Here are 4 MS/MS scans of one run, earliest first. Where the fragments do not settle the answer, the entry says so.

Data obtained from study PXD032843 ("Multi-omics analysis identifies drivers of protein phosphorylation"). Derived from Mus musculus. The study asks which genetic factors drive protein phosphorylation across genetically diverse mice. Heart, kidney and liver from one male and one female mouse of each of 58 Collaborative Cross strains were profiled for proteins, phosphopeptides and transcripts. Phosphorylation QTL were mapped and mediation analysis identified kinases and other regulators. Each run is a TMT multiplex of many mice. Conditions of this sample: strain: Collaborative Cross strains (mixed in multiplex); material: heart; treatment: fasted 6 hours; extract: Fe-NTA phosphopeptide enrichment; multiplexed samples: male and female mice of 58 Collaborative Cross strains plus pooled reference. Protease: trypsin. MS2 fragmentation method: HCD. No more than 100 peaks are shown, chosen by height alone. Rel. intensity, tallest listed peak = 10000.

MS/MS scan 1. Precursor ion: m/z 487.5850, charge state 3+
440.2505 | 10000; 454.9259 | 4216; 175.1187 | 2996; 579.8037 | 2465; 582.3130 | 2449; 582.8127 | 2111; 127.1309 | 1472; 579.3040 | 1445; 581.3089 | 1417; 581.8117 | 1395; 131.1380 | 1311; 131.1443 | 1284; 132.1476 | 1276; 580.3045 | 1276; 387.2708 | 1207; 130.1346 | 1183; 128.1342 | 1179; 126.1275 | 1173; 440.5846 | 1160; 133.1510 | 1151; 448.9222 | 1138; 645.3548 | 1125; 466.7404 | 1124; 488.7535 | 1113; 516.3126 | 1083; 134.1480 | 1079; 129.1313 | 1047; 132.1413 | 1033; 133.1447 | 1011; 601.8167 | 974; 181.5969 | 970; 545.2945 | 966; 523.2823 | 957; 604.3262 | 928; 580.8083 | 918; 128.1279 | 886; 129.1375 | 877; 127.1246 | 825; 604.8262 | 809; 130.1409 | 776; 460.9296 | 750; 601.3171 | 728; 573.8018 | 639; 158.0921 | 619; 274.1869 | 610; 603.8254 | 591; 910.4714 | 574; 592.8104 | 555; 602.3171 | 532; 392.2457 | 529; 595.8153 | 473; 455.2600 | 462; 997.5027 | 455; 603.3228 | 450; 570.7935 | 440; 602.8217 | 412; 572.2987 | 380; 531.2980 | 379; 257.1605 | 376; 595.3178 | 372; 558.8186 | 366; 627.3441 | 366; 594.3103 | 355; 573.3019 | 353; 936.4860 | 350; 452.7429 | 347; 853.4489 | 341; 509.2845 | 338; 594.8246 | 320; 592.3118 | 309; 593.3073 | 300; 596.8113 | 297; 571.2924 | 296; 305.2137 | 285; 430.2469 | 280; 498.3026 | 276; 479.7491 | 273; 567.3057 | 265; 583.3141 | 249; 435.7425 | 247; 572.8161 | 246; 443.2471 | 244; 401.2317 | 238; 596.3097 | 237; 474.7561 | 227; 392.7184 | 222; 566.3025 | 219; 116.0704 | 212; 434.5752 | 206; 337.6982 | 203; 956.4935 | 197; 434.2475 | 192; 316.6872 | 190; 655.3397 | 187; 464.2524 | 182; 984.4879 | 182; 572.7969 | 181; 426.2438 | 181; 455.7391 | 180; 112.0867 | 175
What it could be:
  [TMTpro]-STS[Phospho]REELVR | 90%
  [TMTpro]-ST[Phospho]SREELVR | 10%
Modifications: a TMTpro tag on the N-terminus and phosphorylation on S3 | Matched intensity: 41% | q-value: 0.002 | Precursor neutral mass: 1459.733 Da
Annotated peaks (first sequence):
112.0867 imm(R-NH3)
126.1275 reporter ion
127.1246 reporter ion
127.1309 reporter ion
128.1279 reporter ion
128.1342 reporter ion
129.1313 reporter ion
129.1375 reporter ion
130.1346 reporter ion
130.1409 reporter ion
131.1380 reporter ion
131.1443 reporter ion
132.1413 reporter ion
132.1476 reporter ion
133.1447 reporter ion
133.1510 reporter ion
134.1480 reporter ion
158.0921 y1-NH3
175.1187 y1
257.1605 y2-NH3
274.1869 y2
305.2137 tag ion
387.2708 y3
392.2457 b1
392.7184 y6-NH3 2+
401.2317 y6 2+
435.7425 y7-H3PO4 2+
454.9259 prec-H3PO4 3+
455.2600 prec-H3PO4 3+ M+1
498.3026 y4-H2O
516.3126 y4
545.2945 b7-H3PO4 2+
594.8246 b8-H3PO4 2+
627.3441 y5-H2O
645.3548 y5

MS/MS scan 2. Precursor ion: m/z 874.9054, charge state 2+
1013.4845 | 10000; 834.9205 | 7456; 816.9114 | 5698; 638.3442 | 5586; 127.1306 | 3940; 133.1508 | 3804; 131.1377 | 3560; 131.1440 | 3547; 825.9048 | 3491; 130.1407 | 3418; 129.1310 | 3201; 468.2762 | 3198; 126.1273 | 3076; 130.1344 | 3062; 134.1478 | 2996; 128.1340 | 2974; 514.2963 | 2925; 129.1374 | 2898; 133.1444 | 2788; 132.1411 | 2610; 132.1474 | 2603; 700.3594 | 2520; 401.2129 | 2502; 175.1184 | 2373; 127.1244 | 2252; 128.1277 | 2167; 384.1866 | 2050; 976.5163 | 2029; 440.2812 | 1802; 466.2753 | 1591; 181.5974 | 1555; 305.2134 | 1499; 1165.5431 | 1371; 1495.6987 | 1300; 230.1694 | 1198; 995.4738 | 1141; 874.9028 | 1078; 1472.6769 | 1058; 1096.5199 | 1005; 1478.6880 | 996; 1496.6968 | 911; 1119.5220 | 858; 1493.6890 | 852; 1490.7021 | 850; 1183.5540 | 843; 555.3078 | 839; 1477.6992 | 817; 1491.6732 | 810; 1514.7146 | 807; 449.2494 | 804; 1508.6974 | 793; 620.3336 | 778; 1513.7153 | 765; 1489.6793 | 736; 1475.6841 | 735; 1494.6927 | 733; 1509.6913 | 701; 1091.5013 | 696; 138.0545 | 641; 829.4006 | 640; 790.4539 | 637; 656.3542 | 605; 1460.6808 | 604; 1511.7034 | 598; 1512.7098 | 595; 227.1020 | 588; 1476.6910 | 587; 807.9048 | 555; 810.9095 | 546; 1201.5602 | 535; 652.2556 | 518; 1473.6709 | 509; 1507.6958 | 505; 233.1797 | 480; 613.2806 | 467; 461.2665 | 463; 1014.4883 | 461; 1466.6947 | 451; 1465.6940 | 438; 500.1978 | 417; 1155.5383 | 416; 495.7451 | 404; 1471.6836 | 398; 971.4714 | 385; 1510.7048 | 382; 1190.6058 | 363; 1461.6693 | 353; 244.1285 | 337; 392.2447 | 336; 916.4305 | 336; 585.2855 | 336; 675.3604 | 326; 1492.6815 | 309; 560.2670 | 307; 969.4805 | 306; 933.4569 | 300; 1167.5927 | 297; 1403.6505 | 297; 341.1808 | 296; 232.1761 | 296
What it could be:
  [TMTpro]-YST[Phospho]PSEGEIPER | 98%
Modifications: a TMTpro tag on the N-terminus and phosphorylation on T3 | Matched intensity: 62% | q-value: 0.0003 | Precursor neutral mass: 1747.796 Da
Annotated peaks:
126.1273 reporter ion
127.1244 reporter ion
127.1306 reporter ion
128.1277 reporter ion
128.1340 reporter ion
129.1310 reporter ion
129.1374 reporter ion
130.1344 reporter ion
130.1407 reporter ion
131.1377 reporter ion
131.1440 reporter ion
132.1411 reporter ion
132.1474 reporter ion
133.1444 reporter ion
133.1508 reporter ion
134.1478 reporter ion
175.1184 y1
227.1020 int. PE
305.2134 tag ion
384.1866 y3-NH3
401.2129 y3
440.2812 a1
468.2762 b1
500.1978 int. PSEGE
514.2963 y4
555.3078 b2
613.2806 int. PSEGEI
638.3442 b3-H3PO4
700.3594 y6
829.4006 y7
874.9028 prec 2+
916.4305 y8
995.4738 y9-H2O
1013.4845 y9
1014.4883 y9 M+1
1096.5199 y10-H3PO4
1183.5540 y11-H3PO4

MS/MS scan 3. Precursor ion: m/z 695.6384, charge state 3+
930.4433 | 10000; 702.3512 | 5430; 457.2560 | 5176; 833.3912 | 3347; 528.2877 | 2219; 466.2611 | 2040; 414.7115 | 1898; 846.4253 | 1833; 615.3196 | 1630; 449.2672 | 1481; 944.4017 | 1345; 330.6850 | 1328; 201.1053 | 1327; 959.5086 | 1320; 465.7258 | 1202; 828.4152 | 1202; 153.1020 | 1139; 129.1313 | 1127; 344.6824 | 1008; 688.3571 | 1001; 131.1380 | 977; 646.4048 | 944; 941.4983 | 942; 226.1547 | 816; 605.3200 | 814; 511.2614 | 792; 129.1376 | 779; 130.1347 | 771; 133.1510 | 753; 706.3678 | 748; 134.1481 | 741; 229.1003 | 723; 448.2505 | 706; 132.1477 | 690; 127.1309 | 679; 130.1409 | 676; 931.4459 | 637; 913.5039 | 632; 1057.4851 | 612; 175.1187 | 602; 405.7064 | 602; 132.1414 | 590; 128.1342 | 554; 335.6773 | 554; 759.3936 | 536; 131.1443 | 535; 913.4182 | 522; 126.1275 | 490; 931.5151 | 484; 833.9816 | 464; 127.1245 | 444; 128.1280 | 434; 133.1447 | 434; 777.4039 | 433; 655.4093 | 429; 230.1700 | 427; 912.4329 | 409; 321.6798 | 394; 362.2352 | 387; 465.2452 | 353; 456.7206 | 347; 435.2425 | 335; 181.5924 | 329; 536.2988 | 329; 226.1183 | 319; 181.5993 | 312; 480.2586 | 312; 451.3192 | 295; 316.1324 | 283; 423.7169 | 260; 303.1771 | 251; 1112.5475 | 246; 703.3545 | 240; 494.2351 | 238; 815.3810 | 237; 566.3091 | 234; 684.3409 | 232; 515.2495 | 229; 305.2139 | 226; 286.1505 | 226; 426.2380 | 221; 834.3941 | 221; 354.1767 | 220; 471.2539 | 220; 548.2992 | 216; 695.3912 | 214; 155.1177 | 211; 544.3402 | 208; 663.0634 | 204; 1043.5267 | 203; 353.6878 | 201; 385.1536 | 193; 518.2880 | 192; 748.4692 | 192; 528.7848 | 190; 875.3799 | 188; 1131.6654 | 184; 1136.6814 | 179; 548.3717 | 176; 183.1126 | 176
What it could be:
  [TMTpro]-GSSS[Phospho]TAS[Phospho]LPMSSPQQR | 80%
  [TMTpro]-GSSST[Phospho]AS[Phospho]LPMSSPQQR | 15%
Precursor neutral mass: 2083.893 Da
Annotated peaks (first sequence):
126.1275 reporter ion
127.1245 reporter ion
127.1309 reporter ion
128.1280 reporter ion
128.1342 reporter ion
129.1313 reporter ion
129.1376 reporter ion
130.1347 reporter ion
130.1409 reporter ion
131.1380 reporter ion
131.1443 reporter ion
132.1414 reporter ion
132.1477 reporter ion
133.1447 reporter ion
133.1510 reporter ion
134.1481 reporter ion
175.1187 y1
201.1053 int. PM-CO
226.1183 int. PQ
229.1003 int. PM
286.1505 y2-NH3
303.1771 y2
305.2139 tag ion
316.1324 int. PMS
354.1767 int. PQQ
362.2352 b1
449.2672 b2
456.7206 y8-H2O 2+
465.7258 y8 2+
511.2614 y4-NH3
518.2880 b3-H2O
528.2877 y4
536.2988 b3
605.3200 b4-H3PO4
615.3196 y5
684.3409 y6-H2O
702.3512 y6
703.3545 y6 M+1
706.3678 b5-H3PO4
777.4039 b6-H3PO4
815.3810 y7-H2O
833.3912 y7
834.3941 y7 M+1
875.3799 b6
912.4329 y8-H2O
913.4182 y8-NH3
930.4433 y8
931.4459 y8 M+1
944.4017 b7-H3PO4
1043.5267 y9
1057.4851 b8-H3PO4
1112.5475 y10-H3PO4

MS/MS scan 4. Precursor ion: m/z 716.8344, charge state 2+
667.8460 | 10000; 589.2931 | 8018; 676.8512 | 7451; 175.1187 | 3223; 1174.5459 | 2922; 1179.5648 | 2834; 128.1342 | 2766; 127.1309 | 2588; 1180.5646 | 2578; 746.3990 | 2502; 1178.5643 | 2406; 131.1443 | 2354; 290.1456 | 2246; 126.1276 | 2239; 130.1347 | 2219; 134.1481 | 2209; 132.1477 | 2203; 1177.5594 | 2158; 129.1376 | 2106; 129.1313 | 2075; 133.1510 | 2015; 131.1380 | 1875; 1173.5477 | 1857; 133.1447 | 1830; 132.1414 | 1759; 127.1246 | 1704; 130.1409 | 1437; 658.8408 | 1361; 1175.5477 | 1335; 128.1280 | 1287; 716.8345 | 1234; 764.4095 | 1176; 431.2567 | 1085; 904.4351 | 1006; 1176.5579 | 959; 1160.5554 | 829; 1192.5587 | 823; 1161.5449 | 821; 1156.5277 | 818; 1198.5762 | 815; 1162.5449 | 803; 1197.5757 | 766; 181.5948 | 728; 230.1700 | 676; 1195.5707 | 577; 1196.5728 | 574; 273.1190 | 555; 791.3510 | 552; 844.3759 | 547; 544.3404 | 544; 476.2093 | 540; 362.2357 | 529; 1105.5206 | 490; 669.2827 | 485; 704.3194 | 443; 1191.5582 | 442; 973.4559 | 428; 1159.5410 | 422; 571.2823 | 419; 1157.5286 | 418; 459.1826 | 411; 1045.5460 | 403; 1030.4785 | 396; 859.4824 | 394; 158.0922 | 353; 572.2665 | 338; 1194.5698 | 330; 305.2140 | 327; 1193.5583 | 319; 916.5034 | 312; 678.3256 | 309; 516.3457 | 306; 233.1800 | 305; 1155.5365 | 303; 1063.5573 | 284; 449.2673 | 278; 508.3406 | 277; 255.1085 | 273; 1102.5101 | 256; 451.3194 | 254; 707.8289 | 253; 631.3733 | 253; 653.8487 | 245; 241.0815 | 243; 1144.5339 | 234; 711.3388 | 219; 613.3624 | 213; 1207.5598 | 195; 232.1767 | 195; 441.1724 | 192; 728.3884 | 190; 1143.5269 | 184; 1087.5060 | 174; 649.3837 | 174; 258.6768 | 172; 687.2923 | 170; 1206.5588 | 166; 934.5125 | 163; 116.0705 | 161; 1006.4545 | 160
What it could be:
  [TMTpro]-GS[Phospho]LSDLGEDR | 95%
Modifications: a TMTpro tag on the N-terminus and phosphorylation on S2 | Matched intensity: 62% | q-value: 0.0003 | Precursor neutral mass: 1431.654 Da
Annotated peaks:
126.1276 reporter ion
127.1246 reporter ion
127.1309 reporter ion
128.1280 reporter ion
128.1342 reporter ion
129.1313 reporter ion
129.1376 reporter ion
130.1347 reporter ion
130.1409 reporter ion
131.1380 reporter ion
131.1443 reporter ion
132.1414 reporter ion
132.1477 reporter ion
133.1447 reporter ion
133.1510 reporter ion
134.1481 reporter ion
158.0922 y1-NH3
175.1187 y1
273.1190 y2-NH3
290.1456 y2
305.2140 tag ion
362.2357 b1
431.2567 b2-H3PO4
459.1826 y4-NH3
476.2093 y4
544.3404 b3-H3PO4
571.2823 y5-H2O
572.2665 y5-NH3
589.2931 y5
631.3733 b4-H3PO4
667.8460 prec-H3PO4 2+
687.2923 y6-NH3
704.3194 y6
707.8289 prec-H2O 2+
711.3388 b4-H2O
716.8345 prec 2+
746.3990 b5-H3PO4
791.3510 y7
844.3759 b5
859.4824 b6-H3PO4
904.4351 y8
916.5034 b7-H3PO4
973.4559 y9-H3PO4
1045.5460 b8-H3PO4
1143.5269 b8
1144.5339 b8 M+1